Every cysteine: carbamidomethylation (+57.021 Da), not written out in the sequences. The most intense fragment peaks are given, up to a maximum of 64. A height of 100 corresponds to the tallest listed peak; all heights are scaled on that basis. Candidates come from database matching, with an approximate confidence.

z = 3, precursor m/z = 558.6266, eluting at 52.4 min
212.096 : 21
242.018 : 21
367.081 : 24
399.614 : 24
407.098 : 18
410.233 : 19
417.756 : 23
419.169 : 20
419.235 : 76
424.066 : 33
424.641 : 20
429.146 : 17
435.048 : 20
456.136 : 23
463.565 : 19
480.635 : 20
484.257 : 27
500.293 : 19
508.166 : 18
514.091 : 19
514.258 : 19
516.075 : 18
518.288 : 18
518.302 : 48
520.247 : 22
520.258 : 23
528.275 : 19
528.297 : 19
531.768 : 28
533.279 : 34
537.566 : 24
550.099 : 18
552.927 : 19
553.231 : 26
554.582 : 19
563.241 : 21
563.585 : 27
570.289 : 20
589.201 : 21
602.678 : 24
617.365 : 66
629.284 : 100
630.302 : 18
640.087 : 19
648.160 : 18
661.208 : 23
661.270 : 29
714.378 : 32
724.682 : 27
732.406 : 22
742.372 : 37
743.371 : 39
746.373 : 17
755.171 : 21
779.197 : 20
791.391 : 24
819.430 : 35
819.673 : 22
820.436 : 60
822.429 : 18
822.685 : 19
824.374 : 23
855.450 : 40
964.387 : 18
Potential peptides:
  KAQDEGLLSDVVPFR	almost certain
Modified residues: none
Molecular formula: C74H120N20O24
Monoisotopic mass: 1672.8784 Da
Neutral mass: 1672.858 Da
Residues whose order the peaks leave open: K1-G6, P13-R15
Matched peaks: 419.235 (y3) | 500.293 (y4-H2O) | 518.302 (y4) | 520.258 (b10-H2O^2) | 570.289 (b11-NH3^2) | 617.365 (y5) | 629.284 (b6) | 714.378 (y6-H2O) | 732.406 (y6) | 742.372 (b7) | 819.430 (y7) | 855.450 (b8)

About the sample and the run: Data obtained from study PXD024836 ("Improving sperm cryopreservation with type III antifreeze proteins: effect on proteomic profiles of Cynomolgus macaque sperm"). Digestion: trypsin. The instrument in this experiment was timsTOF Pro.